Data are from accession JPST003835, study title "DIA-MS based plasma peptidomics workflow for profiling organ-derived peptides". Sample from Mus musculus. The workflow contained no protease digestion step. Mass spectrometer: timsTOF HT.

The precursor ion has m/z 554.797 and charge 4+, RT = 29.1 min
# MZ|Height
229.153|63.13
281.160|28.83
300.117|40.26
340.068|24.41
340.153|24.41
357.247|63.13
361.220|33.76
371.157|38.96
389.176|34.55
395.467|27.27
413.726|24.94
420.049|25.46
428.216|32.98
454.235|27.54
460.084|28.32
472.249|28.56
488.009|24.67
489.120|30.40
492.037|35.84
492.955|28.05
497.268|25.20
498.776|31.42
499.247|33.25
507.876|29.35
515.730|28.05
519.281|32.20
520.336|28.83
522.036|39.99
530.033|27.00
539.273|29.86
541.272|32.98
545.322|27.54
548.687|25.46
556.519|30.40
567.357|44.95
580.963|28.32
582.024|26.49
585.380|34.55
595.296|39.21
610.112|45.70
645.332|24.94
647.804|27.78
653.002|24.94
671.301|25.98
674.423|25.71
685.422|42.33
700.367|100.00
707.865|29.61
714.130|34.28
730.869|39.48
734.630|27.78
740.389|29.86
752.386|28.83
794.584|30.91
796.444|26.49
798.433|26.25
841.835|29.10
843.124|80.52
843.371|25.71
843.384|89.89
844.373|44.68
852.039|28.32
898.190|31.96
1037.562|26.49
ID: NTKQIDFWKPDSATQVKPL, high, 90%
PTMs: none; Formula: C101H158N26O30; Calculated mass: 2215.1637 Da; Matched intensity: 26%; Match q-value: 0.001; Protein: Carboxypeptidase B (Cpb1, B2RS76); Residues: 44-62; Measured neutral mass: 2215.159 Da
Peak assignments:
700.367: b6
229.153: y2
357.247: y3
567.357: y5-NH3
685.422: y6
300.117: internal PDS
730.869: b12++
371.157: internal PDSA
428.216: internal KPDS
519.281: y10-H2O++
472.249: b4
454.235: b4-H2O
1037.562: y10-H2O